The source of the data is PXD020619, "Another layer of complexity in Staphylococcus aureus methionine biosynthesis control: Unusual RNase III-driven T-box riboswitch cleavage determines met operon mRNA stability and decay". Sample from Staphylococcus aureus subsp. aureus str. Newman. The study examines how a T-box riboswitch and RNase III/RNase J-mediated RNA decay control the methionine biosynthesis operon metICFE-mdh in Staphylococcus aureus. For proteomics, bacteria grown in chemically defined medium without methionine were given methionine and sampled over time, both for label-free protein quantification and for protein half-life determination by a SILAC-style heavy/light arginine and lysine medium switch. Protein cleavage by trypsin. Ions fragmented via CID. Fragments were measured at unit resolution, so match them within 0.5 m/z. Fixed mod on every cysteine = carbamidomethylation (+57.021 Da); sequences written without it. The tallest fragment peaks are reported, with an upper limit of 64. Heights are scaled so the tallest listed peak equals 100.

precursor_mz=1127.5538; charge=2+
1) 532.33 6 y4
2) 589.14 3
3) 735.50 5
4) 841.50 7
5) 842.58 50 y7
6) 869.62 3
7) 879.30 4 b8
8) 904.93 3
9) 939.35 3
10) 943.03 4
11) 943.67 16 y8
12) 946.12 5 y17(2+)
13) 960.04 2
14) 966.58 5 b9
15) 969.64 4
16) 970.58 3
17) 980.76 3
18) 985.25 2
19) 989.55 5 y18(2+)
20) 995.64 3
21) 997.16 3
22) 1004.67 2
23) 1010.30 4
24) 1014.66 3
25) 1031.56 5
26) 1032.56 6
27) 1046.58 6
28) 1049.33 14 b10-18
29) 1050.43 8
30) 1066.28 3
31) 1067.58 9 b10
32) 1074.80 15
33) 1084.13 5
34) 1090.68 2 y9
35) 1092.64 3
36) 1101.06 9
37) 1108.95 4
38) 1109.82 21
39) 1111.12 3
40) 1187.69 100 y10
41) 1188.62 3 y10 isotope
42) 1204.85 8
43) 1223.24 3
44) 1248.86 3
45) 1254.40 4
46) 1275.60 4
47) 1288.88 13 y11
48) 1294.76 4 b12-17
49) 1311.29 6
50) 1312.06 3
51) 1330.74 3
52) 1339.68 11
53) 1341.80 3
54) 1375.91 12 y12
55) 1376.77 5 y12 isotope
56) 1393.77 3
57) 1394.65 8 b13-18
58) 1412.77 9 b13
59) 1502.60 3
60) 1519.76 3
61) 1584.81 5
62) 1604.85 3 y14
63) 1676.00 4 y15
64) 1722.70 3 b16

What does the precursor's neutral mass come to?
It is 2253.093 Da, since (m/z − 1.00728) × 2 gives that value.

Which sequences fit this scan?
YISSQADNSTPFTPNVSLFR(+10) - almost certain

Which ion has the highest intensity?
Ion: y10. m/z: 1187.69. Corresponds to the last 10 residues (PFTPNVSLFR), charge 1+.